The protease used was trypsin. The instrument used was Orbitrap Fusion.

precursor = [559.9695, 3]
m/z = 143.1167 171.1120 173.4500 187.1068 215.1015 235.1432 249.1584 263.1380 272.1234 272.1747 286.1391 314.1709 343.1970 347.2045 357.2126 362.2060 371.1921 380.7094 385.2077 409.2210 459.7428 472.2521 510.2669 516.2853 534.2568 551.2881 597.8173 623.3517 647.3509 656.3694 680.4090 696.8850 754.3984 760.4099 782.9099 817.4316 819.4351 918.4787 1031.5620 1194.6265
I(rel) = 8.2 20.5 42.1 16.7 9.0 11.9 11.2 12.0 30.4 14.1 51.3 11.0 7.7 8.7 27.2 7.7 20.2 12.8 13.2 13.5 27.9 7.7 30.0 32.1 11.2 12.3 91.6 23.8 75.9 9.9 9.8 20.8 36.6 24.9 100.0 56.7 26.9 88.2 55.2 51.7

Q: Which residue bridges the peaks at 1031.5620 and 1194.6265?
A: The residue matching the gap of 163.0645 is tyrosine (Y), residue mass 163.0633.

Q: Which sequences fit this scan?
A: IGDVVYLTGHIYTAR - 99%

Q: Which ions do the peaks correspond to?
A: a2+ (143.1167), b2+ (171.1120), int DV-CO (187.1068), int DV (215.1015), int VY-CO (235.1432), int VY (263.1380), int GDV (272.1234), b3+ (286.1391), int DVV (314.1709), y3+ (347.2045), a4+ (357.2126), int VVY (362.2060), int GDVV (371.1921), y6++ (380.7094), b4+ (385.2077), y7++ (409.2210), y8++ (459.7428), y4+ (510.2669), y9++ (516.2853), y10++ (597.8173), y5+ (623.3517), y12++ (696.8850), y13++ (754.3984), y14++ (782.9099), y7+ (817.4316), y9+ (1031.5620), y10+ (1194.6265)

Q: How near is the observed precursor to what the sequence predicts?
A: m/z calculated: 559.9701. Resulting error: -1.2 ppm.